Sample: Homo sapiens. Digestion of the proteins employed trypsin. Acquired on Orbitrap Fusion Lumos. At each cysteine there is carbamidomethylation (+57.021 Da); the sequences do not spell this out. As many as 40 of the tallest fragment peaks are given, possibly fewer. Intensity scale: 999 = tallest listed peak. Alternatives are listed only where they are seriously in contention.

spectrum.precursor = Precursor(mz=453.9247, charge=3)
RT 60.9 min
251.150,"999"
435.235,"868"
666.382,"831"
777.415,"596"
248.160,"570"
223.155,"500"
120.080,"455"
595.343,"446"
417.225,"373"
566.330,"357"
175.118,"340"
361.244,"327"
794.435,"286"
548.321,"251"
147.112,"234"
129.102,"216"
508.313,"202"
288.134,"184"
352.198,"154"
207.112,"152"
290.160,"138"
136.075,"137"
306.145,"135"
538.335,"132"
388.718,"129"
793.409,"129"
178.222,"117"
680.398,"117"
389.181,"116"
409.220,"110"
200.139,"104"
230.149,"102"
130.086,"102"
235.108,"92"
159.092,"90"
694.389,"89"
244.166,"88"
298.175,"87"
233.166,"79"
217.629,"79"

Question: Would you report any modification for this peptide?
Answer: Modifications to report: none.

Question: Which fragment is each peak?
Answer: 147.11 y1 | 248.16 y2 | 361.24 y3 | 508.31 y4 | 595.34 y5 | 298.18 y5^2+ | 666.38 y6 | 794.44 y7 | 251.15 b2 | 352.20 b3 | 566.33 b5 | 694.39 b6 | 129.10 y1-H2O | 130.09 y1-NH3 | 230.15 y2-H2O | 777.42 y7-NH3 | 388.72 y7-H2O^2+ | 435.24 b4-H2O | 548.32 b5-H2O | 223.16 a2 | 538.34 a5 | 207.11 internal SF-CO | 235.11 internal SF | 288.13 internal ASF-H2O | 306.15 internal ASF | 120.08 immonium F

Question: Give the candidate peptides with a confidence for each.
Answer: HITTLQASFLTK (99%)

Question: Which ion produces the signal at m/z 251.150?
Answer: Peak m/z 251.150 -> b2: the first 2 residues (HI), charge 1+.

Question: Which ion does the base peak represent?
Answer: Identity of m/z 251.150: b2 - the first 2 residues (HI), charge 1+.